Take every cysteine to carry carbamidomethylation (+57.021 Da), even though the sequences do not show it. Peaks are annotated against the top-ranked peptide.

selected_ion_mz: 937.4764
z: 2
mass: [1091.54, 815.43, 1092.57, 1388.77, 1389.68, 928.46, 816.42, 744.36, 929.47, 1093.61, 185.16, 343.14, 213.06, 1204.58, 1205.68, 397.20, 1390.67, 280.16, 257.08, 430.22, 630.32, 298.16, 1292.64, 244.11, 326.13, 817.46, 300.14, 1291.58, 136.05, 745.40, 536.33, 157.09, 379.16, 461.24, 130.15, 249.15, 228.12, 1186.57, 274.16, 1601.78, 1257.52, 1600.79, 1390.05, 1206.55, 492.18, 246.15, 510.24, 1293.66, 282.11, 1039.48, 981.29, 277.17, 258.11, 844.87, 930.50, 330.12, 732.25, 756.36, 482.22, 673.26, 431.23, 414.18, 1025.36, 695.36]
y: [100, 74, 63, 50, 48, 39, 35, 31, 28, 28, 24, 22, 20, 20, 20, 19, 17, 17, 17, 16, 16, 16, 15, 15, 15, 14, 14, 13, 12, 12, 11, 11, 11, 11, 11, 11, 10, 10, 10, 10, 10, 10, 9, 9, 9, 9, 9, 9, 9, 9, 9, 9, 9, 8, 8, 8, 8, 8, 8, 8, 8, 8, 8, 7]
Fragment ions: 246.15: y2 +AR | 430.22: y4 +SP | 630.32: y6 +SL | 744.36: y7 +N | 815.43: y8 +A | 1091.54: y10 +YI | 1204.58: y11 +I | 1291.58: y12 +S | 1388.77: y13 +P | 695.36: y13++ | 1600.79: y15 +PD | 844.87: y16++ +S | 274.16: b2 +WS | 157.09: y1-H2O | 228.12: y2-H2O | 326.13: y3-NH3 | 1186.57: y11-H2O | 257.08: b2-NH3 | 343.14: y3 or a3 | 136.05: imm(Y) | 745.40: y7 M+1 | 816.42: y8 M+1 | 1092.57: y10 M+1 | 1389.68: y13 M+1 | 1601.78: y15 M+1
Putative IDs:
#1 WSPDPSIYIANSLSPAR 0.99
Modified residues: none | Matched intensity: 55% | Bond coverage: 11 of 16 | Species: Trichodesmium erythraeum | Observed mass: 1872.938 Da | Residues the ladder does not order: P3-D4, Y8-I9, S12-L13, S14-P15, A16-R17

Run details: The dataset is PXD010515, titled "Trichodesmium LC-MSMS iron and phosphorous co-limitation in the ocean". Sample species: Trichodesmium erythraeum IMS101. Experimental condition: strain: IMS101. Protease used: trypsin. Measured on Orbitrap Fusion. Fragments were measured at unit resolution, so match them within 0.5 m/z.